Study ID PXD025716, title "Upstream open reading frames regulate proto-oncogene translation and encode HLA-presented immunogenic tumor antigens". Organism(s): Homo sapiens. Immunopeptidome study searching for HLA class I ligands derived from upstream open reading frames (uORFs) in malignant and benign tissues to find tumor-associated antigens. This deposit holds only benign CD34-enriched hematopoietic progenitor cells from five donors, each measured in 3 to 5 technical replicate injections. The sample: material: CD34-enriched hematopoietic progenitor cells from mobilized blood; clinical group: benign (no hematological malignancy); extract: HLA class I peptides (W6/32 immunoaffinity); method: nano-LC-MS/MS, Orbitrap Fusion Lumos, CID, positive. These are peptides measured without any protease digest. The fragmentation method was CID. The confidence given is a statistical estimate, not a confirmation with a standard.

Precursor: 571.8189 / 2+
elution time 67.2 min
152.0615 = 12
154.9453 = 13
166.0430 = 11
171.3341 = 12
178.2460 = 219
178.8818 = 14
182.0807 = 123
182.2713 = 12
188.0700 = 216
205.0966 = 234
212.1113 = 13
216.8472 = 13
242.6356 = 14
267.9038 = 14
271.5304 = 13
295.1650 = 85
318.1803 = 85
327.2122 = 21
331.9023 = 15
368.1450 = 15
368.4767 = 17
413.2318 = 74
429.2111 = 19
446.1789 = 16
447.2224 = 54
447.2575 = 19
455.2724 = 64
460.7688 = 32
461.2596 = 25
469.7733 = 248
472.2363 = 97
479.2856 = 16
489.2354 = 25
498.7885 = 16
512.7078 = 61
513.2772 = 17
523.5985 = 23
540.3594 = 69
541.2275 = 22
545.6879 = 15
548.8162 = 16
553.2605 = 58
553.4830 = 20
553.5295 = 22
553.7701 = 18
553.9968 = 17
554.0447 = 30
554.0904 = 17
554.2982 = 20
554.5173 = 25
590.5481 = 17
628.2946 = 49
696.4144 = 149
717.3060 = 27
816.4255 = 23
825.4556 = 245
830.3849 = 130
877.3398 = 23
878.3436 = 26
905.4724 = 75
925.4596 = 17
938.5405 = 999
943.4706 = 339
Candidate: RAVQLQELW
Match confidence: 99%
Modifications: none
Molecular formula: C52H83N15O14
Error: -1.0 ppm
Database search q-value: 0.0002
Protein: Proteasome activator complex subunit 4 (PSME4, Q14997)
Protein positions: 61-69
Measured neutral mass: 1141.623 Da
Stretches of unproven order: R1-V3, L5-Q6
Ions assigned: 938.5405 [b8]; 469.7733 [b8^2+]; 825.4556 [b7]; 205.0966 [y1]; 696.4144 [b6]; 318.1803 [y2]; 413.2318 [b7^2+]; 455.2724 [b4]; 447.2224 [y3]; 460.7688 [b8-H2O^2+]; 461.2596 [b8-NH3^2+]; 816.4255 [y6]; 327.2122 [b3]; 429.2111 [y3-H2O]